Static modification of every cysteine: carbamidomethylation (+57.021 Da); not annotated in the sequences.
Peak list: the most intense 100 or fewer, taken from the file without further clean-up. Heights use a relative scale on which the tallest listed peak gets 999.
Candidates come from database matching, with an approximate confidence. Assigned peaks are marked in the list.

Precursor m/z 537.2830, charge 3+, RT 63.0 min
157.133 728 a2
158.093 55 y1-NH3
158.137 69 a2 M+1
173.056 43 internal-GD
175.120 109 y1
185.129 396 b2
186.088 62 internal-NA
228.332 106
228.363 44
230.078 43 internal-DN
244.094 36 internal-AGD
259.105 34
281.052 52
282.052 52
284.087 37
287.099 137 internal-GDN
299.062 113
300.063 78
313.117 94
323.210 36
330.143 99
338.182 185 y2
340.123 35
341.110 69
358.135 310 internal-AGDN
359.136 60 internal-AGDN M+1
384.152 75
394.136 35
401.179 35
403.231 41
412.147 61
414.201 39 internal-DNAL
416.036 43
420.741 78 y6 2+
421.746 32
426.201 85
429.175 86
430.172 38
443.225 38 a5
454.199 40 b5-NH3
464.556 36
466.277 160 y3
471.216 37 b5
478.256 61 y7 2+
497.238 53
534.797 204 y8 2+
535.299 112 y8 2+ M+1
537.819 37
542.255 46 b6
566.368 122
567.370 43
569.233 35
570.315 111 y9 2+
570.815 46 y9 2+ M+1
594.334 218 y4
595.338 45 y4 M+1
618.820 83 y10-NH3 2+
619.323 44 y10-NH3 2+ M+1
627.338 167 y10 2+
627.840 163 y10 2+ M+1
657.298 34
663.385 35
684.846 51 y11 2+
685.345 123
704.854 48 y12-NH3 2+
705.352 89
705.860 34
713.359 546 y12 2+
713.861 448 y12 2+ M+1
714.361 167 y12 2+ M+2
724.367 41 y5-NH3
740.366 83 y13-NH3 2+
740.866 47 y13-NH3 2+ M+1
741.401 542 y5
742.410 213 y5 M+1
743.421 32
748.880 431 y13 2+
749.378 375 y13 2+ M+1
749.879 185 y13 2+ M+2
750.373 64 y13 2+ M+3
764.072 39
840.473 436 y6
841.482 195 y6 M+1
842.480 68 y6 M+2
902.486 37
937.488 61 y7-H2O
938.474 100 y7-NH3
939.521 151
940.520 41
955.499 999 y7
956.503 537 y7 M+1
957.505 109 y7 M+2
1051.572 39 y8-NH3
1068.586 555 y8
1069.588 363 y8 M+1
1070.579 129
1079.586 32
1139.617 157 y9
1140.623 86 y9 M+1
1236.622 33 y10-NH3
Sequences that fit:
#1 LAGDNALDVFQKYR, probability 99%
Molecular formula: C72H112N20O22
Mass error: +0.7 ppm
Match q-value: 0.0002
Organism: Mus musculus
Measured neutral mass: 1608.827 Da

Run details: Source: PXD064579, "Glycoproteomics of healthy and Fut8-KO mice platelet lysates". Taxonomy: Mus musculus. Experimental condition: material: platelet lysate; extract: HILIC glycopeptide enrichment of tryptic peptides. The proteins were cleaved with trypsin. The fragmentation method was HCD, and the measurements were made on Orbitrap Exploris 480.